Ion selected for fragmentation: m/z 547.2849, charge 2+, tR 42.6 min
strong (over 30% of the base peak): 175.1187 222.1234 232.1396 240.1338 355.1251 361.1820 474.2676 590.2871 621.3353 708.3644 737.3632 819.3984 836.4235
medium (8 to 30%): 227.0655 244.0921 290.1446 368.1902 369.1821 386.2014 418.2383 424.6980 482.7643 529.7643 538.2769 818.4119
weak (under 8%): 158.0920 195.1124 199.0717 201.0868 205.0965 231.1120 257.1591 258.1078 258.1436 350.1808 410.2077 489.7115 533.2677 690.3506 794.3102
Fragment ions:
175.1187,y1
232.1396,y2
361.1820,y3
474.2676,y4
621.3353,y5
708.3644,y6
836.4235,y7
482.7643,y8^2
258.1436,b2
386.2014,b3
158.0920,y1-NH3
690.3506,y6-H2O
818.4119,y7-H2O
819.3984,y7-NH3
240.1338,b2-H2O
368.1902,b3-H2O
538.2769,precursor-H2O^2
257.1591,int KQ
Matches: {"EKQSFIEGR": 0.99}
Elemental formula: C47H76N14O16; Monoisotopic mass: 1092.5564 Da; Intensity explained: 66%; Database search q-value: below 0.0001; Precursor neutral mass: 1092.555 Da

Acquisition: Species in the dataset: Alteromonas macleodii and Ruegeria pomeroyi DSS-3. Experimental condition: strain: DSS-3; material: cells; medium: acetate. Peptides were produced with trypsin as the protease. Instrument = Orbitrap Fusion.